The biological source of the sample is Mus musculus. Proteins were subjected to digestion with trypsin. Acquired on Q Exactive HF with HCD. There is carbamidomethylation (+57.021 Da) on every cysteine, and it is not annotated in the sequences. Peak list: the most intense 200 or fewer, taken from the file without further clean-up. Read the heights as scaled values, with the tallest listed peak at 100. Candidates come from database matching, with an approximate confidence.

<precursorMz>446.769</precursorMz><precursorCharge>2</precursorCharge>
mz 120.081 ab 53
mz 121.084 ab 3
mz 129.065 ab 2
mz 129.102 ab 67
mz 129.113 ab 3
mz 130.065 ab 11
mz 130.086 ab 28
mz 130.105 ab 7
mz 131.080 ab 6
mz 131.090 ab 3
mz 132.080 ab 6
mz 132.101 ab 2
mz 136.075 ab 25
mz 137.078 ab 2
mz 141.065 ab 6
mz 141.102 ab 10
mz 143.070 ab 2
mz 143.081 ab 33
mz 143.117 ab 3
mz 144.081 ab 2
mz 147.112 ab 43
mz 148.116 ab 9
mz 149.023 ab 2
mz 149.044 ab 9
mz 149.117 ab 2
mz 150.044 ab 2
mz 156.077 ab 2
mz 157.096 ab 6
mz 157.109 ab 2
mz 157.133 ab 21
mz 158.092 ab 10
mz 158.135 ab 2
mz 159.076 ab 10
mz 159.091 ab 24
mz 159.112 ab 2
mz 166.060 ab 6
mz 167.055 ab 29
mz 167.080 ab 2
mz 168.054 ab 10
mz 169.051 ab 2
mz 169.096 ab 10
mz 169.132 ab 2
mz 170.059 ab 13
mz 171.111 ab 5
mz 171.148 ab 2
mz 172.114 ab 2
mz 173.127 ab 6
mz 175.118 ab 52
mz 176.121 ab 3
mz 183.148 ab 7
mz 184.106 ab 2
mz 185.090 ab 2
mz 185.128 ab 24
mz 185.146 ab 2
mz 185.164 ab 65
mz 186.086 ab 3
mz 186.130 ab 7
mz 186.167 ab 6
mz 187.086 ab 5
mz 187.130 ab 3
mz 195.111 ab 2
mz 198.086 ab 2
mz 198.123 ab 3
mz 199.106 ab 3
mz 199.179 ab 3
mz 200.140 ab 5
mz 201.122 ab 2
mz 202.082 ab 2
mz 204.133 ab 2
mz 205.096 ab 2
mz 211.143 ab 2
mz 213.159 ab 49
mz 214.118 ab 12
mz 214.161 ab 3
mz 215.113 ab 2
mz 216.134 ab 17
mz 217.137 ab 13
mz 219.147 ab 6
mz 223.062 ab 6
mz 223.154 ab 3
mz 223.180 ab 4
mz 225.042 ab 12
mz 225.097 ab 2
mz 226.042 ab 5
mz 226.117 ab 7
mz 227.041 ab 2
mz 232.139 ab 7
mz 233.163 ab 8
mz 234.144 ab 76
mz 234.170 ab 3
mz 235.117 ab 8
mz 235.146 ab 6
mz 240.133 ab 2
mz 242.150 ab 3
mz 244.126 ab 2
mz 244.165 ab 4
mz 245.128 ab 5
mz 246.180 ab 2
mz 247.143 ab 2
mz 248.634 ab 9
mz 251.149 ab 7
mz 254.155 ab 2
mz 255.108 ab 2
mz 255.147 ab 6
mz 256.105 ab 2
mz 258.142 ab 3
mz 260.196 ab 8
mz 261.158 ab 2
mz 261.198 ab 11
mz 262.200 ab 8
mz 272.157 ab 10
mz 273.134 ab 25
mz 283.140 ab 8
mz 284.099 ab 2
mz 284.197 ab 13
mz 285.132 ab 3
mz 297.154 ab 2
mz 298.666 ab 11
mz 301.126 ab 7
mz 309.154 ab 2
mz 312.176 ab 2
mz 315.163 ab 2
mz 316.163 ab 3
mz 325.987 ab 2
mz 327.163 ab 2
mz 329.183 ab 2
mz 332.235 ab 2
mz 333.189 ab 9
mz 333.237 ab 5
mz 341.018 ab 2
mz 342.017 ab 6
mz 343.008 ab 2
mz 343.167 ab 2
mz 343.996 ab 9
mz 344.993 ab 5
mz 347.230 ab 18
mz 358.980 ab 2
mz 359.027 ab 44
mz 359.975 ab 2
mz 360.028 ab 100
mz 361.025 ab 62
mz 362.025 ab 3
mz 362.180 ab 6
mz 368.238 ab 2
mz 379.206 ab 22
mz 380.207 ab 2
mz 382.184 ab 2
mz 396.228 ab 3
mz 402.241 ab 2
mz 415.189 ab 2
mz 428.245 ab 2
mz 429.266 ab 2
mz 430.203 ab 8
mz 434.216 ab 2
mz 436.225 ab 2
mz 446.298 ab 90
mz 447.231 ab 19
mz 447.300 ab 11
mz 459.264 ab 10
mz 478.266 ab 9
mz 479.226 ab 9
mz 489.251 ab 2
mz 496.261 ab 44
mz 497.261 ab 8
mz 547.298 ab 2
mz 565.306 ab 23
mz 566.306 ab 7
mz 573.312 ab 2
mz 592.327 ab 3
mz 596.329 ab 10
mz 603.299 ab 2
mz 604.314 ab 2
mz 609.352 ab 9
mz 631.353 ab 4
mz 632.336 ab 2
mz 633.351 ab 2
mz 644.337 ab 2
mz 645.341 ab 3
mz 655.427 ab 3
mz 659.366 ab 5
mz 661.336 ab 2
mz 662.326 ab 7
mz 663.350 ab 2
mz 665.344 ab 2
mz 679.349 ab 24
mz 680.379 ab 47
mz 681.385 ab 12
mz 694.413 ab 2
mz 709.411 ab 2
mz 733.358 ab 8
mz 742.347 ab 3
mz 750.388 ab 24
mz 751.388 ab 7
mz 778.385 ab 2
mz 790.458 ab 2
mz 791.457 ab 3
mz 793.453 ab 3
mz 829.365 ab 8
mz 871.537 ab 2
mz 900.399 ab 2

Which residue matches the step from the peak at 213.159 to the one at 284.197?
The match is alanine (A): gap 71.038, residue mass 71.037.

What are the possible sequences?
VLALPSHR [0.98]

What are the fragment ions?
129.113 imm(R)
157.109 y1-H2O
158.092 y1-NH3
175.118 y1
176.121 y1 isotope
185.164 a2
186.167 a2 isotope
213.159 b2
214.161 b2 isotope
248.634 y4++
284.197 b3
312.176 y2
382.184 y3-NH3
496.261 y4
497.261 y4 isotope
609.352 y5
663.350 y6-NH3
680.379 y6
681.385 y6 isotope

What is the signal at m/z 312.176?
The identity of the m/z 312.176 peak is y2: the last 2 residues (HR), charge 1+.

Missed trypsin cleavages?
Zero missed sites.

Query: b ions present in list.
b2 and b3.

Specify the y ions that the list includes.
y1, y2, y4, y5 and y6.